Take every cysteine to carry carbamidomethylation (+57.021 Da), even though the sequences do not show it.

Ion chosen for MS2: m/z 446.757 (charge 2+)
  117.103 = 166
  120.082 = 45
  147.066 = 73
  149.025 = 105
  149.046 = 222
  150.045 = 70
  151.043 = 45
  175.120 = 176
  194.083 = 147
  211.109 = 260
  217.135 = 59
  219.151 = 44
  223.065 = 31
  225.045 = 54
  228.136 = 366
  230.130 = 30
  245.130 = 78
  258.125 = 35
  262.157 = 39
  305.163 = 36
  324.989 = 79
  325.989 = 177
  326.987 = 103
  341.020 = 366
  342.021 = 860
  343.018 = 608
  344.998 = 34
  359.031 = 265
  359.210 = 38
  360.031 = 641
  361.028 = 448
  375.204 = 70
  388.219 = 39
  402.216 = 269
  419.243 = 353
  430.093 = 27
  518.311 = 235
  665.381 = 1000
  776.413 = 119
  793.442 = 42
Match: VQFVPFR (99%)
PTMs: none
Chemical formula: C44H65N11O9
Explained intensity: 38%
Measured neutral mass: 891.499 Da
Order not fixed by the main ion series: P5-F6
Labelled peaks:
- 665.381: y(5)
- 228.136: b(2)
- 419.243: y(3)
- 402.216: y(3)-NH3
- 211.109: b(2)-NH3
- 518.311: y(4)
- 175.120: y(1)
- 776.413: y(6)-NH3
- 375.204: b(3)
- 120.082: imm F
- 793.442: y(6)
- 305.163: y(2)-NH3

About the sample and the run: The sample originates from Homo sapiens. Which fragmentation method? HCD.